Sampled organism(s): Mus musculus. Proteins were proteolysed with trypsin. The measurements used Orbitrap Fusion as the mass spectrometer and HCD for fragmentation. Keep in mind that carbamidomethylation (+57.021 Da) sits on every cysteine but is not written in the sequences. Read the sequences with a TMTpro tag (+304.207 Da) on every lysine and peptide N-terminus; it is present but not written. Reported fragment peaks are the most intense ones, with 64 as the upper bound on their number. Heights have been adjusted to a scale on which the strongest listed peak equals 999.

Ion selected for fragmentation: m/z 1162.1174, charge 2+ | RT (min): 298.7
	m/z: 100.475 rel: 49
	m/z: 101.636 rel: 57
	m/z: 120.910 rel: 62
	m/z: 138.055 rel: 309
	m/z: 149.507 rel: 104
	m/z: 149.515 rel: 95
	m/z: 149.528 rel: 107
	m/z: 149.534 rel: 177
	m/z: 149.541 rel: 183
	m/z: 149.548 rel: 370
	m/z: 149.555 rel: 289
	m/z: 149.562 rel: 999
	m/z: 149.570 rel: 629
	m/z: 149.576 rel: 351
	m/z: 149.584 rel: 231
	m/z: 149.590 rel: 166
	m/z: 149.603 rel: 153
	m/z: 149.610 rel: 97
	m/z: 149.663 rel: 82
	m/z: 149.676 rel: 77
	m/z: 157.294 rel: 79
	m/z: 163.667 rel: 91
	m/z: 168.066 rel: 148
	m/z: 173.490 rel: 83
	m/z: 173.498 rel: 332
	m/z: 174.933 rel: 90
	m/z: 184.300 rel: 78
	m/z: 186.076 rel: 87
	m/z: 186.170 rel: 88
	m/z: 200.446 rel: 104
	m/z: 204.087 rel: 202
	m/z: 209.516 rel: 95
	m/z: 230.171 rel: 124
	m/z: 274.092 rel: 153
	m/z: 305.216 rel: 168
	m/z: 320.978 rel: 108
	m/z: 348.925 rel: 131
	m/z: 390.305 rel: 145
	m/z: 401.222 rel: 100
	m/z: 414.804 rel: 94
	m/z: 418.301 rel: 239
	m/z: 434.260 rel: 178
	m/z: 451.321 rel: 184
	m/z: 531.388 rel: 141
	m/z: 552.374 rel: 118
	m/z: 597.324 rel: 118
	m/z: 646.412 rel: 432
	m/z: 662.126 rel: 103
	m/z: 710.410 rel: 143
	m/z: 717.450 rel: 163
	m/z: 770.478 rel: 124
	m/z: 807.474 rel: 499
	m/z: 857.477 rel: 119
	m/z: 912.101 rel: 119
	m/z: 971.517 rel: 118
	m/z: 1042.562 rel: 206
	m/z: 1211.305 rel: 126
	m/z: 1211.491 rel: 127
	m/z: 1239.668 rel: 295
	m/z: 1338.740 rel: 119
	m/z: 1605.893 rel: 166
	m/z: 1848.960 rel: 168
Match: EYLFNAIETMPCVK (prob. 90%)
Formula: C93[13C]14H169N19[15N]4O29S2
Backbone bonds with an ion: 8 of 13
Protein's organism: Mus musculus
Order taken from the database: I7-M10, P11-V13
Assigned peaks: 807.474 y4; 1042.562 b6; 451.321 y1; 434.260 b1; 305.216 intact tag; 710.410 b3; 857.477 b4; 971.517 b5; 597.324 b2
Probable co-eluting peptide: LLDAPGIVPGPNSEVGTILR (2+, m/z 1161.67): 531.388 b2; 646.412 b3; 717.450 b4; 1239.668 y12; 1338.740 y13